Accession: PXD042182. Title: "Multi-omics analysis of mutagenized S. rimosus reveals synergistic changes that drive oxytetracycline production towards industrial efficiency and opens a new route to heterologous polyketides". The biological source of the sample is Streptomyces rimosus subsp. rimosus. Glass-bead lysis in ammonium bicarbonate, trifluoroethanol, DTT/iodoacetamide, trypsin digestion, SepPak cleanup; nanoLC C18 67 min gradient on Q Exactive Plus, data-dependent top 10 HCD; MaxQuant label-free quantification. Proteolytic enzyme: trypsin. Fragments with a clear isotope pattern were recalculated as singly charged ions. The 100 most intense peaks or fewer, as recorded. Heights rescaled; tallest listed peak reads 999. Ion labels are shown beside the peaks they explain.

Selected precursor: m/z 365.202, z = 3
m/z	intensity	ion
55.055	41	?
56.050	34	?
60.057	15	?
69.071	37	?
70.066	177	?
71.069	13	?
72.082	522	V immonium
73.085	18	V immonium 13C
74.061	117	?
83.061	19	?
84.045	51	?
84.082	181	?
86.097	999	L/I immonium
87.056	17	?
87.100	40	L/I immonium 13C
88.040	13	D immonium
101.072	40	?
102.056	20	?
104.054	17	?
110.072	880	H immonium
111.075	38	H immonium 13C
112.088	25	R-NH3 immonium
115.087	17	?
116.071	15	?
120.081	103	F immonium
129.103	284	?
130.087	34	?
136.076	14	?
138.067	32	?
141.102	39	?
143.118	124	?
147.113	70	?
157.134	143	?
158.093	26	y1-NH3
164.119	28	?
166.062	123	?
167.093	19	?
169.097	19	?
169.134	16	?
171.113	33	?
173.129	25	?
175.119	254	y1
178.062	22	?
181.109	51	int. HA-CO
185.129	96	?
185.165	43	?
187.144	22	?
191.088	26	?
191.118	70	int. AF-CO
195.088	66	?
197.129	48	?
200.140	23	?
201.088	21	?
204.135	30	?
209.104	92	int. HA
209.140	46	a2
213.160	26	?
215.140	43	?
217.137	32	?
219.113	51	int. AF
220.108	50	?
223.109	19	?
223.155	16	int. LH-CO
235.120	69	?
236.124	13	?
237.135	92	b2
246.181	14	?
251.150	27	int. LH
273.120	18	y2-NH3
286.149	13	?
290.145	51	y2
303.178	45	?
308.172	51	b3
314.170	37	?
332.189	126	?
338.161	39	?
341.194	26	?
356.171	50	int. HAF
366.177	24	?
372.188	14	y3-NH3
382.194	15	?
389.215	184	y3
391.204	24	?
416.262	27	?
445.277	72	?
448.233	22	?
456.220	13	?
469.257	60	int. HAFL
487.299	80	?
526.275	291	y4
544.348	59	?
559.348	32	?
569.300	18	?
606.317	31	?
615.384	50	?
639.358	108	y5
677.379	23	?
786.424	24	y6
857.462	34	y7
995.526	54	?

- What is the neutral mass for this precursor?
  It comes to 1092.584 Da, via (m/z − 1.00728) × 3.

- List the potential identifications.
  1. VHAFLHVDR - very strong

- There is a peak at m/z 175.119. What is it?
  The annotation at m/z 175.119 is y1, which stands for the last residue (R), charge 1+.

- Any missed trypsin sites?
  Zero missed sites.

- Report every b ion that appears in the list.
  b2 and b3.